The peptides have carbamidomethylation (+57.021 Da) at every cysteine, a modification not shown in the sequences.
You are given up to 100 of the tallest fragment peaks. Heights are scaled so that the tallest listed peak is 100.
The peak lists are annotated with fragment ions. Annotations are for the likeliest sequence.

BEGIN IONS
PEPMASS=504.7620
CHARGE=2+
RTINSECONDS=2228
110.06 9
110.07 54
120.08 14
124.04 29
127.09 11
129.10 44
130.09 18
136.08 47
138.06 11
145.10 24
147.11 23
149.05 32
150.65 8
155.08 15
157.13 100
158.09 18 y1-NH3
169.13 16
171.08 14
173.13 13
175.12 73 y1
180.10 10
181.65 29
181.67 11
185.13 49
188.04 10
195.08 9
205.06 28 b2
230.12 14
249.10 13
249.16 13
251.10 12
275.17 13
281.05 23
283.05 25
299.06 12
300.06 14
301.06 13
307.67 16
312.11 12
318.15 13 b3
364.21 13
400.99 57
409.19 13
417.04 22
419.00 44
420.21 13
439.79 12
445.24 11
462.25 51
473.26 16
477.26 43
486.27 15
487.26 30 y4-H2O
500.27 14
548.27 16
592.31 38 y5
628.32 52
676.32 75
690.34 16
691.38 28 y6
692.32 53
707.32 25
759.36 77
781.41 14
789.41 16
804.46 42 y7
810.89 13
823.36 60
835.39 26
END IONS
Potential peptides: {"GM[Oxidation]LVSTQTR": "fairly confident"}
Mods: oxidation on M2
Matched intensity: 15%
Bond coverage: 4 of 8
Taxon: Mycobacterium tuberculosis
Neutral mass: 1007.509 Da

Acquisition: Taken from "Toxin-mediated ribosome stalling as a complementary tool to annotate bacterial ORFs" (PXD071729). Origin (species): Mycobacterium tuberculosis H37Rv. Proteolysis was carried out with trypsin. Data acquired on Orbitrap Eclipse.